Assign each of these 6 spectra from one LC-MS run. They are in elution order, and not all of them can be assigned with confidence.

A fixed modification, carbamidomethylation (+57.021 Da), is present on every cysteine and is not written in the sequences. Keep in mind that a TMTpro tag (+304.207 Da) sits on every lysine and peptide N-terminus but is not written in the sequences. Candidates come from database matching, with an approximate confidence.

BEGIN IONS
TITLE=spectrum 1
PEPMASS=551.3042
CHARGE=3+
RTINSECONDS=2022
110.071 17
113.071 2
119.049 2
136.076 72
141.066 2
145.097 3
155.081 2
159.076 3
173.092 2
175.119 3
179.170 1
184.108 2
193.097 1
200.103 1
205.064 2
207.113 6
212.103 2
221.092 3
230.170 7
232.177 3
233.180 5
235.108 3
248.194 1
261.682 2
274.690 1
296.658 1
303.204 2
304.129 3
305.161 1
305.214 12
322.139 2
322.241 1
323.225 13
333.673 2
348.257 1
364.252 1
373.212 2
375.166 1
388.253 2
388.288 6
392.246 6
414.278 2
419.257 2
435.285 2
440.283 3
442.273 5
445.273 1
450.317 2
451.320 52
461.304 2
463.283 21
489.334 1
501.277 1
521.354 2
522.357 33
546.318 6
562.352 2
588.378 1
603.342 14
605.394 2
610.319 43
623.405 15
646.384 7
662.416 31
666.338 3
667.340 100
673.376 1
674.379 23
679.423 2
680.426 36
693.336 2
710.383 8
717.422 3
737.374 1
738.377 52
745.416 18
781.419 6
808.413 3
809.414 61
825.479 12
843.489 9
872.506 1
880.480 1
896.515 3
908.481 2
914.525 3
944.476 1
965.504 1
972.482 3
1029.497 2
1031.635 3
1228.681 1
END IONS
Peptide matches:
- SAM(ox)GAAYGTAK - 99%
Labelled peaks: 136.08 = imm Y, 141.07 = GT-H2O internal, 145.10 = TA-CO internal, 155.08 = TA-H2O internal, 159.08 = GT internal, 173.09 = TA internal, 193.10 = YG-CO internal, 200.10 = GAA internal, 205.06 = M(ox)G internal, 207.11 = AY-CO internal, 221.09 = YG internal, 235.11 = AY internal, 261.68 = y2++, 303.20 = y3-H2O++, 304.13 = YGT-H2O internal, 305.21 = whole tag, 322.14 = YGT internal, 364.25 = a1, 392.25 = b1, 435.29 = a2, 445.27 = b2-H2O, 451.32 = y1, 463.28 = b2, 522.36 = y2, 546.32 = b3-CH4SO, 603.34 = b4-CH4SO, 605.39 = y3-H2O, 610.32 = b3, 623.41 = y3, 662.42 = y4-H2O, 667.34 = b4, 674.38 = b5-CH4SO, 680.43 = y4, 710.38 = a5, 738.38 = b5, 745.42 = b6-CH4SO, 781.42 = a6, 809.41 = b6, 825.48 = y5-H2O, 843.49 = y5, 896.52 = y6-H2O, 908.48 = b7-CH4SO, 914.53 = y6, 965.50 = b8-CH4SO, 972.48 = b7, 1029.50 = b8

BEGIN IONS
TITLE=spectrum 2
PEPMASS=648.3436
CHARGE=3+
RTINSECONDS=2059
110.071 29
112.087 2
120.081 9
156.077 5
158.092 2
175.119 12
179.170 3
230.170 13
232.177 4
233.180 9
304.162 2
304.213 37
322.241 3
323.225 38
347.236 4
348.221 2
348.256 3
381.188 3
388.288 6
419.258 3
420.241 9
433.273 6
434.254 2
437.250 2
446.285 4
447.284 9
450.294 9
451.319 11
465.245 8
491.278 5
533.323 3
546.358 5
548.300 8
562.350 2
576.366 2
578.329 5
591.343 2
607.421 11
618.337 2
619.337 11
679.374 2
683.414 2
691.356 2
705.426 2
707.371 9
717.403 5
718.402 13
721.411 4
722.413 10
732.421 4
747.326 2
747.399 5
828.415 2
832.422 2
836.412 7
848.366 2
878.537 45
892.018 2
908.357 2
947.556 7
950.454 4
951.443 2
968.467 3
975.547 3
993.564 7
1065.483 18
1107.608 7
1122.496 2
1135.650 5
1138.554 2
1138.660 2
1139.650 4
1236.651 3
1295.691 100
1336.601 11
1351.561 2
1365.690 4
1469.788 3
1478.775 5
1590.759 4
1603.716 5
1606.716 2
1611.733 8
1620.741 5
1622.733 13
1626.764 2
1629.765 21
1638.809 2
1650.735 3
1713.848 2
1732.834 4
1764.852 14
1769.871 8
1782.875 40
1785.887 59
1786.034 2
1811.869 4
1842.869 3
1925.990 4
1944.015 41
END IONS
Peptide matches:
- CLEENN(deam)GVDKR - 70%
- CIEENN(deam)GVDKR - 30%
Labelled peaks under the best match: 112.09 = imm R-NH3, 158.09 = y1-NH3, 175.12 = y1, 304.21 = y2++, 437.25 = a1, 465.25 = b1, 578.33 = b2, 607.42 = y2, 679.37 = a3, 705.43 = y3-NH3, 707.37 = b3, 836.41 = b4, 878.54 = y5, 950.45 = b5, 975.55 = y6-H2O, 993.56 = y6, 1065.48 = b6, 1107.61 = y7, 1122.50 = b7, 1236.65 = y8, 1336.60 = b9, 1365.69 = y9, 1478.78 = y10

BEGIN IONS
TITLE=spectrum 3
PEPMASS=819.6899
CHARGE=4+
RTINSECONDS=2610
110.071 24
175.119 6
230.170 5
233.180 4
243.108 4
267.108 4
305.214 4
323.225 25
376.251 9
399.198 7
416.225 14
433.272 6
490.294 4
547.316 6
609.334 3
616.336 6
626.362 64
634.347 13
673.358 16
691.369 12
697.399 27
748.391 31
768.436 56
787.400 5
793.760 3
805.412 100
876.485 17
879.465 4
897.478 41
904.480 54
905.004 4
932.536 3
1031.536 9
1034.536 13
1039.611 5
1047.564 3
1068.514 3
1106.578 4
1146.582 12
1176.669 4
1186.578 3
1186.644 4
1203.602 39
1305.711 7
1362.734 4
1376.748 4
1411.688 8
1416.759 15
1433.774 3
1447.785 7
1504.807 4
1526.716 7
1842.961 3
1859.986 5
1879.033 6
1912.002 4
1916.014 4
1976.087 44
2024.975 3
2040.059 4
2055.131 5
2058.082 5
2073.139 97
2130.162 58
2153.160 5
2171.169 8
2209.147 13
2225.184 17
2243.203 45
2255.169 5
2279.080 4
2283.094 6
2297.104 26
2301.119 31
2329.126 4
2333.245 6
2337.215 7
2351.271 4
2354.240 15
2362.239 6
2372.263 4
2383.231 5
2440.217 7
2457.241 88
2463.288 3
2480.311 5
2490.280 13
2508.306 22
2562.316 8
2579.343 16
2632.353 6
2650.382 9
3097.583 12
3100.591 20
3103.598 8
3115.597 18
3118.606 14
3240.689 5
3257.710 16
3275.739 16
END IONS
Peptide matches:
- QNGSLASQISSAEGRAAVKGNHSLER - 30%
Labelled peaks: 110.07 = imm H, 175.12 = y1, 305.21 = whole tag, 433.27 = b1, 547.32 = b2, 673.36 = b4-H2O, 691.37 = b4, 1186.64 = b9-NH3

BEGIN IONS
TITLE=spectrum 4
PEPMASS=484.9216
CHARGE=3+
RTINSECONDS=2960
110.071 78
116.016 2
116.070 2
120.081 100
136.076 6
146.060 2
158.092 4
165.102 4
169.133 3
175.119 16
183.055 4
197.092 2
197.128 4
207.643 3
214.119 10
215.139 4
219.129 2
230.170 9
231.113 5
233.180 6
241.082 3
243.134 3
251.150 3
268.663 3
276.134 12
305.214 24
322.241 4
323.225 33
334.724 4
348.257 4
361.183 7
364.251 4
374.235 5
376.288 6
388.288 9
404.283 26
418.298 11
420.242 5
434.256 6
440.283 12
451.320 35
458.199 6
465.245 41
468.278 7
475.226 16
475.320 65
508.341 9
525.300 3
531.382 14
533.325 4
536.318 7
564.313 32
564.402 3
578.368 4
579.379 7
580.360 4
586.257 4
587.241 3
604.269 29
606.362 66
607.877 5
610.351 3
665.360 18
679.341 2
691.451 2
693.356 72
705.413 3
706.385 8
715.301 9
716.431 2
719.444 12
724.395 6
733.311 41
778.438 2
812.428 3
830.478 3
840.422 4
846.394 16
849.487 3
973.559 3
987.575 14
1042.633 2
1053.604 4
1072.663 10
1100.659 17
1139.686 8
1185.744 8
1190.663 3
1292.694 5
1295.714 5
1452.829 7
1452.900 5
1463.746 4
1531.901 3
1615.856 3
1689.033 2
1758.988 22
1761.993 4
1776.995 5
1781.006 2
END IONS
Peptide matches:
- VAMLEENGER as its M+1 isotope - 99%
Labelled peaks: 158.09 = y1-NH3, 175.12 = y1, 305.21 = whole tag, 361.18 = y3, 376.29 = a1, 404.28 = b1, 458.20 = y4-NH3, 475.23 = y4, 475.32 = b2, 578.37 = a3, 586.26 = y5-H2O, 587.24 = y5-NH3, 604.27 = y5, 606.36 = b3, 691.45 = a4, 715.30 = y6-H2O, 719.44 = b4, 733.31 = y6, 830.48 = b5-H2O, 846.39 = y7

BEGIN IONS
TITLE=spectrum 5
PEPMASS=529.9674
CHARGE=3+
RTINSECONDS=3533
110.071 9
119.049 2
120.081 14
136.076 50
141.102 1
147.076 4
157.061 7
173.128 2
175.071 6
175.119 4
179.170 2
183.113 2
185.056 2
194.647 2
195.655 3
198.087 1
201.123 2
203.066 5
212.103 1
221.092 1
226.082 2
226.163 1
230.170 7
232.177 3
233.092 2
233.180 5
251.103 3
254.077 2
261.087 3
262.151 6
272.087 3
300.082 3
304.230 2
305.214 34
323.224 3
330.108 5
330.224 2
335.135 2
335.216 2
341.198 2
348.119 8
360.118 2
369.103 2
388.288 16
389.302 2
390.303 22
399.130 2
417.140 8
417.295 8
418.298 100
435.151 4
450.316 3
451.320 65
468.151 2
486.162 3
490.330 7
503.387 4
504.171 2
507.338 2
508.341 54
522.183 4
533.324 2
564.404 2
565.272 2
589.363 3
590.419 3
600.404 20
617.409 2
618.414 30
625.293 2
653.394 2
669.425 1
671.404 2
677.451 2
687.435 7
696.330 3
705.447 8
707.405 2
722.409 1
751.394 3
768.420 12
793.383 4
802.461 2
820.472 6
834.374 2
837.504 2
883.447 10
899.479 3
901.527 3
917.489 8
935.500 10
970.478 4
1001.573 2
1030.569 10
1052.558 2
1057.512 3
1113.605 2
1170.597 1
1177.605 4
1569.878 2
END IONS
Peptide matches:
- ILSSDD(-h2o)YGK - 90%
Labelled peaks: 136.08 = imm Y, 147.08 = SS-CO internal, 157.06 = SS-H2O internal, 173.13 = LS-CO internal, 175.07 = SS internal, 183.11 = LS-H2O internal, 185.06 = SD-H2O internal, 201.12 = LS internal, 203.07 = SD internal, 221.09 = YG internal, 226.16 = y1++, 233.09 = D(-h2o)Y-CO internal, 261.09 = D(-h2o)Y internal, 300.08 = SDD(-h2o) internal, 305.21 = whole tag, 390.30 = a1, 418.30 = b1, 451.32 = y1, 490.33 = y2-H2O, 503.39 = a2, 508.34 = y2, 590.42 = a3, 600.40 = b3-H2O, 618.41 = b3, 653.39 = y3-H2O, 671.40 = y3, 677.45 = a4, 687.44 = b4-H2O, 705.45 = b4, 751.39 = y4-NH3, 768.42 = y4, 802.46 = b5-H2O, 820.47 = b5, 883.45 = y5, 899.48 = b6-H2O, 917.49 = b6, 970.48 = y6, 1057.51 = y7, 1170.60 = y8

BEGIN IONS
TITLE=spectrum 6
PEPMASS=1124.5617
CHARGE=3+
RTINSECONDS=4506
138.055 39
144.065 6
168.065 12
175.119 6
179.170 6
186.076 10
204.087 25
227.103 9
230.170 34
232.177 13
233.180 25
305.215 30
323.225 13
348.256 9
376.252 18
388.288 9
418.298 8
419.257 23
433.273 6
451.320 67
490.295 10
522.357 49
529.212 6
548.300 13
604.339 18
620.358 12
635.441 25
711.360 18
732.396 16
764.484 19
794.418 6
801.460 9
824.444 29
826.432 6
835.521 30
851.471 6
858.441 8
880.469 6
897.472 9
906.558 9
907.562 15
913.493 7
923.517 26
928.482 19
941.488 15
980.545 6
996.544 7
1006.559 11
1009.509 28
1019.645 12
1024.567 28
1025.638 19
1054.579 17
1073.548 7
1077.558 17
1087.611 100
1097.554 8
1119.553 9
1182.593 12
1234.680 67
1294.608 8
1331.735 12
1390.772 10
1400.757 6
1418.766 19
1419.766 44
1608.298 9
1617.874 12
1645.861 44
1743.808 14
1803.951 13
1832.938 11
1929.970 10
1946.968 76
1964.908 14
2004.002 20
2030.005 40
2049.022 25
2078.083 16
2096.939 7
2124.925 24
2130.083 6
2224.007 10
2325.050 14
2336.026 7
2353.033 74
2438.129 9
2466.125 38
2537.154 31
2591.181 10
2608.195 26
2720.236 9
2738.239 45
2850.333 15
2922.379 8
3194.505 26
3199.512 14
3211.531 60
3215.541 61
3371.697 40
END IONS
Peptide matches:
- NANQFEGNDRYEGYCVELAAEIAK as its M+2 isotope - 90%
Labelled peaks: 305.22 = whole tag, 419.26 = b1, 451.32 = y1, 490.30 = b2, 522.36 = y2, 604.34 = b3, 635.44 = y3, 732.40 = b4, 764.48 = y4, 835.52 = y5, 906.56 = y6, 907.56 = y6 M+1, 1019.65 = y7, 1294.61 = b9

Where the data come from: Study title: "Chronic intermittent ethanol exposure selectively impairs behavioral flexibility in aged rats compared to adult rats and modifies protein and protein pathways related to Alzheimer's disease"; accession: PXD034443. Taxonomy: Rattus norvegicus. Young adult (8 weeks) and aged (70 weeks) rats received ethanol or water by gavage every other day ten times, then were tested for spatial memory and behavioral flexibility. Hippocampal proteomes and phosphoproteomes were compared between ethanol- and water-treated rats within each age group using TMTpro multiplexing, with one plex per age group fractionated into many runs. The sample: material: hippocampus; time: aged (70 weeks old at start); tmt mix: ethanol gavage and water gavage rats; fraction: 17. enzyme=trypsin. For these measurements the instrument was Q Exactive HF.